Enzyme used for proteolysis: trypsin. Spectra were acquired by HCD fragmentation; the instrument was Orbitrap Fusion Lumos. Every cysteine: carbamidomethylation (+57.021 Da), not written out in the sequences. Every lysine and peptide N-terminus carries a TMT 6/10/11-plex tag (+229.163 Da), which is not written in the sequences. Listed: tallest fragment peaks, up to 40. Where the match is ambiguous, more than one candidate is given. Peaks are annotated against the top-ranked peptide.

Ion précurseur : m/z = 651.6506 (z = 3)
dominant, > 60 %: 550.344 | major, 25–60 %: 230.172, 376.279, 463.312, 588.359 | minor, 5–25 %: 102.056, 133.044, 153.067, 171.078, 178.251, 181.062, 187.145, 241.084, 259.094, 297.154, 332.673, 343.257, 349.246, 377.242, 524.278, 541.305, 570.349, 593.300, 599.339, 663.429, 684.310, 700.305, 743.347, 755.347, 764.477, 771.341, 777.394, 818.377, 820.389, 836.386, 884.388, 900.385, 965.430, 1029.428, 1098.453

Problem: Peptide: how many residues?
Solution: A total of 12 residues.

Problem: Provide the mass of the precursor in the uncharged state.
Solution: 1951.930 Da, the result of (m/z minus 1.00728) times 3.

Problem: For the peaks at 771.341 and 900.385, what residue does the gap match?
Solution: The spacing of 129.044 matches glutamate (E), whose residue mass is 129.043.

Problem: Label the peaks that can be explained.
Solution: 376.279 is y1; 463.312 is y2; 550.344 is y3; 663.429 is y4; 764.477 is y5; 377.242 is b1; 700.305 is b3; 771.341 is b4; 900.385 is b5; 1029.428 is b6; 349.246 is a1; 743.347 is a4; 241.084 is internal EE-H2O; 259.094 is internal EE; 102.056 is imm(E); 133.044 is imm(C(cam)); 230.172 is tag ion

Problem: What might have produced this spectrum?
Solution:
1. FM[Dioxidation]CAEECTISSK (good)